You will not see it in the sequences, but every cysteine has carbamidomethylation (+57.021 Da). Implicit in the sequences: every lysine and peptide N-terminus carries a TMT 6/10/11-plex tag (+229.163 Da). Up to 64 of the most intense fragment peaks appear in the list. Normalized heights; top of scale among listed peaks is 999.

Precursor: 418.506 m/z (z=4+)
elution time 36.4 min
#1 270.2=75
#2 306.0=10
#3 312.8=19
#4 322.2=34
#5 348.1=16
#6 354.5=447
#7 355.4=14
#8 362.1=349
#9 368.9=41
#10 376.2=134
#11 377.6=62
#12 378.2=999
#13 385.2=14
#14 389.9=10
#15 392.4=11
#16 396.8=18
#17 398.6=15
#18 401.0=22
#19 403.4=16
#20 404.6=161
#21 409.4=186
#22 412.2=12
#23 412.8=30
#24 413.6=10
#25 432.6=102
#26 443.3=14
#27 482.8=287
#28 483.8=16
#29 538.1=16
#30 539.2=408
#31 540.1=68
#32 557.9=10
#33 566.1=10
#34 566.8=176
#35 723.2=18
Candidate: THGVVIQPAYK
Confidence: 98%
Share of listed intensity explained: 39% | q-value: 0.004 | Precursor neutral mass: 1669.995 Da | Order taken from the database: T1-V5, I6-Q7, P8-A9
Interpreted peaks:
#1 270.2=75 <y(2)++>
#2 306.0=10 <unknown>
#3 312.8=19 <unknown>
#4 322.2=34 <unknown>
#5 348.1=16 <unknown>
#6 354.5=447 <unknown>
#7 355.4=14 <unknown>
#8 362.1=349 <b(5)++>
#9 368.9=41 <unknown>
#10 376.2=134 <y(1)>
#11 377.6=62 <unknown>
#12 378.2=999 <unknown>
#13 385.2=14 <unknown>
#14 389.9=10 <unknown>
#15 392.4=11 <unknown>
#16 396.8=18 <unknown>
#17 398.6=15 <unknown>
#18 401.0=22 <unknown>
#19 403.4=16 <unknown>
#20 404.6=161 <unknown>
#21 409.4=186 <unknown>
#22 412.2=12 <unknown>
#23 412.8=30 <unknown>
#24 413.6=10 <unknown>
#25 432.6=102 <unknown>
#26 443.3=14 <unknown>
#27 482.8=287 <b(7)++>
#28 483.8=16 <unknown>
#29 538.1=16 <unknown>
#30 539.2=408 <y(2)>
#31 540.1=68 <y(2) iso1>
#32 557.9=10 <unknown>
#33 566.1=10 <unknown>
#34 566.8=176 <b(9)++>
#35 723.2=18 <unknown>

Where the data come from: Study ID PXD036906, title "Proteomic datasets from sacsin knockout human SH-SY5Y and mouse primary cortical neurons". Organism of origin: Mus musculus. Proteins were proteolysed with trypsin. The peptide ions were fragmented by CID. Fragment tolerance: 0.5 m/z.